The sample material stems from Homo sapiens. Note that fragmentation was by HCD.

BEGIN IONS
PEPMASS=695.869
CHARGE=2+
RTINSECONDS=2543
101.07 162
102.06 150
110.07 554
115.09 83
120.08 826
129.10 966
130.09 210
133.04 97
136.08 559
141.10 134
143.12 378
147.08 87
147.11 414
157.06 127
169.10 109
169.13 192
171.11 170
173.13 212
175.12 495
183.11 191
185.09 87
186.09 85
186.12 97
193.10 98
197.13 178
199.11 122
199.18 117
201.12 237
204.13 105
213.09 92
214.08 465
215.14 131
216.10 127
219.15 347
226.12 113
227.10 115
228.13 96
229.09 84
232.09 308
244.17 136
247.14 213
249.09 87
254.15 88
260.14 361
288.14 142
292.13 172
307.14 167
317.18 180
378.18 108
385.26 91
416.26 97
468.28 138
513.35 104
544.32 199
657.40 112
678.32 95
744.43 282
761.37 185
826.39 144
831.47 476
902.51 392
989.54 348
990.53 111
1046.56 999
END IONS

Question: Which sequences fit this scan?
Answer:
1. SSGLGSASSIQAAVR [0.99]

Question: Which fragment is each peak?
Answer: 175.12 is y1 | 416.26 is y4 | 544.32 is y5 | 657.40 is y6 | 744.43 is y7 | 831.47 is y8 | 902.51 is y9 | 989.54 is y10 | 1046.56 is y11 | 232.09 is b3 | 157.06 is b2-H2O | 214.08 is b3-H2O | 147.08 is a2 | 216.10 is internal-GSA | 228.13 is internal-GLG | 101.07 is Imm-Q

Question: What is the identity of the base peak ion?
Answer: Ion: y11. m/z: 1046.56. Corresponds to the last 11 residues (GSASSIQAAVR), charge 1+.

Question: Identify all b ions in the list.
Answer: b3.

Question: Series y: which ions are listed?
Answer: y1, y4, y5, y6, y7, y8, y9, y10 and y11.

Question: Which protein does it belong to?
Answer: E3 ubiquitin-protein ligase HUWE1 (HUWE1, Q7Z6Z7), residues 3752 to 3766.